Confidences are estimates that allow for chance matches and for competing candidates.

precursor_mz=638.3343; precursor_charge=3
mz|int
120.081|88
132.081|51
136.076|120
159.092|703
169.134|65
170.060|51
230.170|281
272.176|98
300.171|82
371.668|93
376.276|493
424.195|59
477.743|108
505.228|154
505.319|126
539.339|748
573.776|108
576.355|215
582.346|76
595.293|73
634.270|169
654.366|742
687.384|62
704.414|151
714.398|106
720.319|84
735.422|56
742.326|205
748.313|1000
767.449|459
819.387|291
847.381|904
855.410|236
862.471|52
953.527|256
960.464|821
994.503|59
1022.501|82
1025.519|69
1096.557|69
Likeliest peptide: (+229.16)-C(+57.02)DENVLWLDYK(+229.16) (0.99)
Precursor error: +0.2 ppm | Bonds covered: 9 of 10 | Protein: Pyruvate kinase PKM (PKM, P11979) | Residues the ladder does not order: C1-D2
Explained peaks: 376.276 y1, 539.339 y2, 654.366 y3, 767.449 y4, 953.527 y5, 505.228 b2, 634.270 b3, 748.313 b4, 847.381 b5, 960.464 b6, 720.319 a4, 819.387 a5, 272.176 internal LW-28, 300.171 internal LW, 136.076 imm(Y), 159.092 imm(W), 230.170 tag ion

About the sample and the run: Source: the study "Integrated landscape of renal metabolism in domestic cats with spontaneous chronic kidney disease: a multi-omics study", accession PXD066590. This sample is of Felis catus origin. Recorded for this sample: material: kidney medulla. Proteolysis: trypsin. Run on Orbitrap Fusion Lumos.